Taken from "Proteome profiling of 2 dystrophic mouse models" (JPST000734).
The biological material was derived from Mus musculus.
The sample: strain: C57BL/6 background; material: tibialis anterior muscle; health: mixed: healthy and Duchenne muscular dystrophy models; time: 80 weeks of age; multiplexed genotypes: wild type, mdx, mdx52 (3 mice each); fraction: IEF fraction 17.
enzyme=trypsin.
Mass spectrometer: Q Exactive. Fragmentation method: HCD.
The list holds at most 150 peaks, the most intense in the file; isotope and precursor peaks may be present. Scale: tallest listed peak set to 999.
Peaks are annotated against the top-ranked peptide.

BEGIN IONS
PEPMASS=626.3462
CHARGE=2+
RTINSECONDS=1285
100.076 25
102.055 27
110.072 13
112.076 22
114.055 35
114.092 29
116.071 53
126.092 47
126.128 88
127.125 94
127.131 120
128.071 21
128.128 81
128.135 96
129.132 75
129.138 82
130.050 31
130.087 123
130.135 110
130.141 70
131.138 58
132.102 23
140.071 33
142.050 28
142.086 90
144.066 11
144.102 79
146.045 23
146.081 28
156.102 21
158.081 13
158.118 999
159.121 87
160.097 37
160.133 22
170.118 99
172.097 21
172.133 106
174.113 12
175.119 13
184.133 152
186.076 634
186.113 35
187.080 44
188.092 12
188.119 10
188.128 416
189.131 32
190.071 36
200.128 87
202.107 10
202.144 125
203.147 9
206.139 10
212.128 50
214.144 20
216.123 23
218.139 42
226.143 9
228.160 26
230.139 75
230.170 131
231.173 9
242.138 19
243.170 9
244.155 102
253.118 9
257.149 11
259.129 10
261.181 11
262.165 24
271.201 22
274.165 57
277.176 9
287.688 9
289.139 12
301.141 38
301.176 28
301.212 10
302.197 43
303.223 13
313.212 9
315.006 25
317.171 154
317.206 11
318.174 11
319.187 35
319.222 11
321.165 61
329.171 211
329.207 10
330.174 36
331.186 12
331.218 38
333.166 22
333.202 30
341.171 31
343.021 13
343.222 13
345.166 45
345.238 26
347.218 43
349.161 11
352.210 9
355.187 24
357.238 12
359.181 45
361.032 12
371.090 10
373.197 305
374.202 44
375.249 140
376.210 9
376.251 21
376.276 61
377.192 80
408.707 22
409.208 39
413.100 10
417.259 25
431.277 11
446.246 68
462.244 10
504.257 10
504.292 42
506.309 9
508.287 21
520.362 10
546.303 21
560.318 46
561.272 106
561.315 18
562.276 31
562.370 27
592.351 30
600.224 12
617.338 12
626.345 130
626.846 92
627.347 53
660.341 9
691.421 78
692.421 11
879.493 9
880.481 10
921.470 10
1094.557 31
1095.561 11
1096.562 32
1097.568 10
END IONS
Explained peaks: 376.276 -> y1 +K[TMT6plex], 592.351 -> y3 +SE, 691.421 -> y4 +V, 921.470 -> y6 +DD, 331.218 -> b1 +[TMT6plex]-T, 446.246 -> b2 +D, 561.272 -> b3 +D, 660.341 -> b4 +V, 303.223 -> a1, 617.338 -> parent-H2O 2+, 626.345 -> parent 2+, 102.055 -> imm. E, 230.170 -> intact tag, 126.128 -> reporter, 127.125 -> reporter, 127.131 -> reporter, 128.128 -> reporter, 128.135 -> reporter, 129.132 -> reporter, 129.138 -> reporter, 130.135 -> reporter, 130.141 -> reporter, 131.138 -> reporter, 231.173 -> intact tag iso1, 562.276 -> b3 iso1, 626.846 -> parent 2+ iso1, 627.347 -> parent 2+ iso2, 692.421 -> y4 iso1
Best candidate: [TMT6plex]-TDDVSEK[TMT6plex]
Confidence: 0.90
Mods: a TMT 6/10/11-plex tag on the N-terminus and a TMT 6/10/11-plex tag on K7
Molecular formula: C47[13C]8H92N10[15N]2O20
Mass error: +1.5 ppm
Share of listed intensity explained: 22%
Bonds covered: 5 of 6
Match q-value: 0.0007
From protein: Phospholipid-transporting ATPase IA (Atp8a1, P70704)
Protein positions: 21-27
Protein's organism: Mus musculus
Measured neutral mass: 1250.678 Da